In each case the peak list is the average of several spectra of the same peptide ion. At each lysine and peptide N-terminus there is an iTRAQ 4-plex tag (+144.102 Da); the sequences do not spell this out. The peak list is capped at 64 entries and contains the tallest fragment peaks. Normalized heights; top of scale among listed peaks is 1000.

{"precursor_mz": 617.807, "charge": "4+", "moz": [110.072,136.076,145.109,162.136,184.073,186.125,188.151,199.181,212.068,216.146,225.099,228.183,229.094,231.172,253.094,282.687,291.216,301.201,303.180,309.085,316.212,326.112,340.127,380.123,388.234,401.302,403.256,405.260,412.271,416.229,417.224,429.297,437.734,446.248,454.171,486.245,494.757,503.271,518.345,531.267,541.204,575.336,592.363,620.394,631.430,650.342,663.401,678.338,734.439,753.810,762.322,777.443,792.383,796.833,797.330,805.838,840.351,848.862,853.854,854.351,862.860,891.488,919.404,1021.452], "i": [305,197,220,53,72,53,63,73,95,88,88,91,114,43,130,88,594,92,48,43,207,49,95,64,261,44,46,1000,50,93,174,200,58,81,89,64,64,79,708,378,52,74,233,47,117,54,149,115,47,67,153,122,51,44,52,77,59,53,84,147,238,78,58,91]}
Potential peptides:
- ASNNFNNDYSHDSNLLINK (99%)
Molecular formula: C100[13C]6H162N30[15N]2O36
Fragment assignments:
110.072 → immonium H
136.076 → immonium Y
145.109 → intact tag
188.151 → a1
216.146 → b1
225.099 → int. SH
229.094 → int. NN
253.094 → int. HD
291.216 → y1
303.180 → b2
340.127 → int. SHD
388.234 → y2-NH3
405.260 → y2
417.224 → b3
454.171 → int. HDSN
503.271 → a4
518.345 → y3
531.267 → b4
631.430 → y4
650.342 → a5
678.338 → b5
753.810 → b12-NH3^2
762.322 → b12^2
792.383 → b6
796.833 → b13-H2O^2
797.330 → b13-NH3^2
805.838 → b13^2
853.854 → b14-H2O^2
854.351 → b14-NH3^2
862.860 → b14^2
919.404 → b15^2
1021.452 → b8

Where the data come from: Material from Plasmodium falciparum was analysed. Peptide fragmentation: HCD.